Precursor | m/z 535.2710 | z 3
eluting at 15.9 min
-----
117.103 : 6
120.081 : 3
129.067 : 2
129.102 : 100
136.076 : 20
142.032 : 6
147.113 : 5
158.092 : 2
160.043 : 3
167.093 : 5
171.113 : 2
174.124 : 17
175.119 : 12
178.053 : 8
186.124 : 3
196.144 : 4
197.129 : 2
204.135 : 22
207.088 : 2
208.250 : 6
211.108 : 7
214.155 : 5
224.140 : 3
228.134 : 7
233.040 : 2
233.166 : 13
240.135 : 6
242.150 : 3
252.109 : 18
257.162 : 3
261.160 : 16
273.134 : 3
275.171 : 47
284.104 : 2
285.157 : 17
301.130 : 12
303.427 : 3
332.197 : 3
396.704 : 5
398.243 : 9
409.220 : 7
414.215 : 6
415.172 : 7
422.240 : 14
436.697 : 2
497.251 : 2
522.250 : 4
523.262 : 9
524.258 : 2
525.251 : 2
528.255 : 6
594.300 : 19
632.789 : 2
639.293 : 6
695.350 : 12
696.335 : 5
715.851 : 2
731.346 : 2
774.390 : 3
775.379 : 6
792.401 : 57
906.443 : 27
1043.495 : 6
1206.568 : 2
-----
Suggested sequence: (+57.02)-VQIYHNPTANSFR
Reliability: 0.70
Precursor neutral mass: 1602.791 Da
Fragment assignments:
-----
117.103 : 6 ?
120.081 : 3 imm. F
129.067 : 2 ?
129.102 : 100 a1
136.076 : 20 imm. Y
142.032 : 6 ?
147.113 : 5 ?
158.092 : 2 y1-NH3
160.043 : 3 ?
167.093 : 5 ?
171.113 : 2 ?
174.124 : 17 ?
175.119 : 12 y1
178.053 : 8 ?
186.124 : 3 ?
196.144 : 4 ?
197.129 : 2 ?
204.135 : 22 ?
207.088 : 2 ?
208.250 : 6 ?
211.108 : 7 ?
214.155 : 5 int QI-CO
224.140 : 3 ?
228.134 : 7 ?
233.040 : 2 ?
233.166 : 13 ?
240.135 : 6 ?
242.150 : 3 int QI
252.109 : 18 int HN
257.162 : 3 a2
261.160 : 16 ?
273.134 : 3 int YH-CO
275.171 : 47 ?
284.104 : 2 ?
285.157 : 17 b2
301.130 : 12 int YH
303.427 : 3 ?
332.197 : 3 ?
396.704 : 5 y7(2+)
398.243 : 9 b3
409.220 : 7 y3
414.215 : 6 int IYH
415.172 : 7 int YHN
422.240 : 14 ?
436.697 : 2 ?
497.251 : 2 ?
522.250 : 4 y9(2+)
523.262 : 9 y4
524.258 : 2 ?
525.251 : 2 ?
528.255 : 6 int IYHN
594.300 : 19 y5
632.789 : 2 ?
639.293 : 6 ?
695.350 : 12 y6
696.335 : 5 ?
715.851 : 2 y12-NH3(2+)
731.346 : 2 ?
774.390 : 3 y7-H2O
775.379 : 6 y7-NH3
792.401 : 57 y7
906.443 : 27 y8
1043.495 : 6 y9
1206.568 : 2 y10
-----

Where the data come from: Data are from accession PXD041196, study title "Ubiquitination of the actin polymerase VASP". organism=Homo sapiens. The sample: strain: HEK293; material: immunoprecipitated Myc-VASP gel band; genotype: overexpression of Myc-tagged human VASP; treatment: MG-132; dose: 10 µM; time: 1 h; extract: Myc immunoprecipitation. Digestion was done with trypsin. Setup: Q Exactive HF, HCD.